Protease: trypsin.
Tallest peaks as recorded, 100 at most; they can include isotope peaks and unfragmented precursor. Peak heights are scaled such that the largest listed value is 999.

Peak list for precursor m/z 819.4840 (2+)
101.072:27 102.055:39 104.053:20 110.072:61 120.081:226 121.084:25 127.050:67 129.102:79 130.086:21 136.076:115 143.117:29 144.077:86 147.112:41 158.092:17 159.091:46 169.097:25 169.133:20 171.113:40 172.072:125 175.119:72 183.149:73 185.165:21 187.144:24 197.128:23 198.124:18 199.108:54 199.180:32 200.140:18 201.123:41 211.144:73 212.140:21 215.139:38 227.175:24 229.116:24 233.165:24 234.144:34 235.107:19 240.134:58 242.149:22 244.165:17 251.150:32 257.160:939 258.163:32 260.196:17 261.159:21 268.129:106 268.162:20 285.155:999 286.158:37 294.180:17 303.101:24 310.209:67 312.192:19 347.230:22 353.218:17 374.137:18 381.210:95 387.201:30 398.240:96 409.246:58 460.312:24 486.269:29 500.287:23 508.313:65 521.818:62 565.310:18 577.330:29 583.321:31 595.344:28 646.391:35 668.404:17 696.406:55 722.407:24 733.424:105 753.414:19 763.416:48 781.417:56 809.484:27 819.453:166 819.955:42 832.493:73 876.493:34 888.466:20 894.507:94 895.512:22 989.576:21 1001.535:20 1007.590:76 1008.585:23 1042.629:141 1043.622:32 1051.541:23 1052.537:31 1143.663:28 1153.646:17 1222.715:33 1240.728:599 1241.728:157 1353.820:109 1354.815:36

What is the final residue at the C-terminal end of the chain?
K, lysine.

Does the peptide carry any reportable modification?
Yes, it is modified: carbamidomethylation on the N-terminus.

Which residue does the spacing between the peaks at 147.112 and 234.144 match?
Between the peaks lies a gap of 87.032, matching serine (S), for which the residue mass is 87.032.

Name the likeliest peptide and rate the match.
[Carbamidomethyl]-NLLPTPIVSWLISK, fairly confident

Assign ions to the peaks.
129.102 → y1-H2O
130.086 → y1-NH3
144.077 → a1
147.112 → y1
159.091 → imm W
171.113 → int(PT-CO)
172.072 → b1
183.149 → int(LP-CO)
199.108 → int(PT)
199.180 → int(LL-CO)
201.123 → int(IS)
211.144 → int(LP)
227.175 → int(LL)
234.144 → y2
257.160 → a2
258.163 → a2 M+1
268.129 → b2-NH3
285.155 → b2
286.158 → b2 M+1
294.180 → int(LPT-H2O)
312.192 → int(LPT)
347.230 → y3
381.210 → b3-NH3
387.201 → int(SWL)
398.240 → b3
409.246 → int(LPTP)
460.312 → y4
486.269 → int(IVSW)
500.287 → int(SWLI)
508.313 → int(PTPIV)
521.818 → y9^2
583.321 → int(PIVSW)
595.344 → int(PTPIVS)
646.391 → y5
668.404 → y12-H2O^2
696.406 → int(PIVSWL)
733.424 → y6
832.493 → y7
1042.629 → y9
1222.715 → y11-H2O
1240.728 → y11
1241.728 → y11 M+1
1353.820 → y12
1354.815 → y12 M+1

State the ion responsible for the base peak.
The m/z 285.155 peak is b2, meaning the first 2 residues (NL), charge 1+.

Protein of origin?
Flavin-containing monooxygenase 1 (Fmo1, P50285), residues 245 to 258.